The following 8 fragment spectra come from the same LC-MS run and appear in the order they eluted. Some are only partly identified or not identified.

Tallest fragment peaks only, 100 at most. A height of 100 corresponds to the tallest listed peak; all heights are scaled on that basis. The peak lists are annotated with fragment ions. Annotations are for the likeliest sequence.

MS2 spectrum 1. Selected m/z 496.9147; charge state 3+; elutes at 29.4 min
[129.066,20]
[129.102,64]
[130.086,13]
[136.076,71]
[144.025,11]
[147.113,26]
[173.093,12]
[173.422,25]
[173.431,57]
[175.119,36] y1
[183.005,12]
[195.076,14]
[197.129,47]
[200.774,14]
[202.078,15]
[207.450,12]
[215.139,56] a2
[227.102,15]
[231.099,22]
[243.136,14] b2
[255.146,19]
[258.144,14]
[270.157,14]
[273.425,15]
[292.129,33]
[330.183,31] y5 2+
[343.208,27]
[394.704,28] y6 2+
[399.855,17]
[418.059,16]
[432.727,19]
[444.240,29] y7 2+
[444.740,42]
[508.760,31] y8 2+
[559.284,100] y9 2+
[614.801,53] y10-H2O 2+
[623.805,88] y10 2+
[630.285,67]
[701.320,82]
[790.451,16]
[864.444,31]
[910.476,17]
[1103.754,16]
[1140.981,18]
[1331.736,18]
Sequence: ELETEVEAEQRR (prob. 0.99)
Mods: none | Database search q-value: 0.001 | Residues the ladder does not order: E1-L2, A8-R11

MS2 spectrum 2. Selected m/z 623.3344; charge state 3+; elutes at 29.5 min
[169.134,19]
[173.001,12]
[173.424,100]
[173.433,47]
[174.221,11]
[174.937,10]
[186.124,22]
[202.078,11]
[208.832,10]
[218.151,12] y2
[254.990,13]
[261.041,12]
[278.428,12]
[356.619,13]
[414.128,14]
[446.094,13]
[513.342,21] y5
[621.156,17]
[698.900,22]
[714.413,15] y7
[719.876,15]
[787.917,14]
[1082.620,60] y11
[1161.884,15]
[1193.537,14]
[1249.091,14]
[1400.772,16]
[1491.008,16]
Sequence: AANSEGAGKPSLASNPVVAK (prob. 0.60)

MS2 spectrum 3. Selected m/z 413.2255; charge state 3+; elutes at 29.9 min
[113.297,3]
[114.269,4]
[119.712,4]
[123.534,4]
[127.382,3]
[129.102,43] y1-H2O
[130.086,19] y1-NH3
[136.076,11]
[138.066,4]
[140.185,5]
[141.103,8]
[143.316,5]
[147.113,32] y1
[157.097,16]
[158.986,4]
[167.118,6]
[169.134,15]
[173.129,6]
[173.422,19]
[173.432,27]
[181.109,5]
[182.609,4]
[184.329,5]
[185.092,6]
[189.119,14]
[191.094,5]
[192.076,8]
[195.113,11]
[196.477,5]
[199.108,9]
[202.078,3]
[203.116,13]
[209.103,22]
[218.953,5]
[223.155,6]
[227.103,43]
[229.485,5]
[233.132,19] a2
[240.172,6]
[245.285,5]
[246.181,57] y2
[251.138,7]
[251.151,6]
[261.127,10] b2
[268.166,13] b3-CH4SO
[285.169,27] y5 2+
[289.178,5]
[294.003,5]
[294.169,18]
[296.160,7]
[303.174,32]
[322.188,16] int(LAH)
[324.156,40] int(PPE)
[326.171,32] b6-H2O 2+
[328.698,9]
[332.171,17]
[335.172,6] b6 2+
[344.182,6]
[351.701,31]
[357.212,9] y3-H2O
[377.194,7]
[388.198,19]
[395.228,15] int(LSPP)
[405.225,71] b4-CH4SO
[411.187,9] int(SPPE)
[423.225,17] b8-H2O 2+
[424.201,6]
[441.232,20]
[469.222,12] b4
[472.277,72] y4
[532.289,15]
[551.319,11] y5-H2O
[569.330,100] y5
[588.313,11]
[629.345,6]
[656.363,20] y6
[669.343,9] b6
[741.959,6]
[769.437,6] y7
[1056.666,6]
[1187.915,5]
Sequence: M[+15.9949]LAHLSPPEVK (prob. 0.99)
Mods: oxidation on M1 | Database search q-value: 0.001 | Residues the ladder does not order: M1-L2, A3-H4, P8-E9

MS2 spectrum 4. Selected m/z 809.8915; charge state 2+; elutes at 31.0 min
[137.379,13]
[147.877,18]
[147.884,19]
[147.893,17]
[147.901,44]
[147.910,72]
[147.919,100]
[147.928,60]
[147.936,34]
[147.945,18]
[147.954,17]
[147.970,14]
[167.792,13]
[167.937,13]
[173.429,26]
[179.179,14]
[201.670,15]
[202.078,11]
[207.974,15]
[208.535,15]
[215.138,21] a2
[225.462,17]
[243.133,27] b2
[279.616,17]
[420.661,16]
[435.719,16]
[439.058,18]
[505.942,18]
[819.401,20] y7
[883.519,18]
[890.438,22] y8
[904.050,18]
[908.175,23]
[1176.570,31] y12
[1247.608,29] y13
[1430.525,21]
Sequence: LEEAGGATAAQIDMNK (prob. 0.90)
Mods: none | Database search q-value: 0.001 | Residues the ladder does not order: L1-E2, G5-T8, A10-K16

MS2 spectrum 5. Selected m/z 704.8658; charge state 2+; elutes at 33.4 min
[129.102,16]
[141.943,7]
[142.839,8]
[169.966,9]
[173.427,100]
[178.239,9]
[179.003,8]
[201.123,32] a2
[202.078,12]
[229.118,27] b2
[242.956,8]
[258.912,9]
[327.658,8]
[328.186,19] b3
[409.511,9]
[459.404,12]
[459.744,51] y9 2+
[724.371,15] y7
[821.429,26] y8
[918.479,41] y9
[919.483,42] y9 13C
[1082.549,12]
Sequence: DIVYPPGPPSNPR (prob. 0.90)
Mods: none | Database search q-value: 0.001 | Residues the ladder does not order: D1-I2, G7-R13

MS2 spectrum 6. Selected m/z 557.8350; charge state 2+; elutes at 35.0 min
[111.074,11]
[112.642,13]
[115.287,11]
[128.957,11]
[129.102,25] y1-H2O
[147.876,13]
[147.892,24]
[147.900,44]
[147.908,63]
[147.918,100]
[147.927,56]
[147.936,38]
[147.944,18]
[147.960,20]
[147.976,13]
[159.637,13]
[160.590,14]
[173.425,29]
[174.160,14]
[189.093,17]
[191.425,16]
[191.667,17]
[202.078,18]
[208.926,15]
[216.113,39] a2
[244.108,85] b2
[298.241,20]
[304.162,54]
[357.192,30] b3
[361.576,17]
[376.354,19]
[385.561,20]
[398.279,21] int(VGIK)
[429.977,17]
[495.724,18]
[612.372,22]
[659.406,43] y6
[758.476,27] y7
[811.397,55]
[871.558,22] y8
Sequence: GWLVGIKVDK (prob. 0.90)
Mods: none | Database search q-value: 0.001 | Residues the ladder does not order: G1-W2, G5-K10

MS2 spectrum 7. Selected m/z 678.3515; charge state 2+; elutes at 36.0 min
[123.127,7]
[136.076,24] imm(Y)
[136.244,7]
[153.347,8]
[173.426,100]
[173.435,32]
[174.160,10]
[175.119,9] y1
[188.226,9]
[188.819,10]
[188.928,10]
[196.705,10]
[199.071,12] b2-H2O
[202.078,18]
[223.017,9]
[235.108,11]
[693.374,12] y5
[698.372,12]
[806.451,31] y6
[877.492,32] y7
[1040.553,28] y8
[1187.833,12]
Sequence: ESVYAIQYNIR (prob. 0.99)
Mods: none | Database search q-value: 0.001 | Residues the ladder does not order: E1-V3, Q7-I10

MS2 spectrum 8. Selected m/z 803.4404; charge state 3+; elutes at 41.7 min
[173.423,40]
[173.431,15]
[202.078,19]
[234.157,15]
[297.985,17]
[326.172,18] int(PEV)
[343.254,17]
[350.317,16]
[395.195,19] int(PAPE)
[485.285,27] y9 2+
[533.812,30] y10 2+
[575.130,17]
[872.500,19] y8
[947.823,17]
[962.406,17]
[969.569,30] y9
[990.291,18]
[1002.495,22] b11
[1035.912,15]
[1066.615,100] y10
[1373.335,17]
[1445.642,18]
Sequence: AAAPAPAPEPEVVAAPPPLDLSTVK (prob. 0.60)

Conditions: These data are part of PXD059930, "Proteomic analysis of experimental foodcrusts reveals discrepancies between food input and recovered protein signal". Protease: trypsin. Spectra from Orbitrap Fusion, fragmentation method HCD.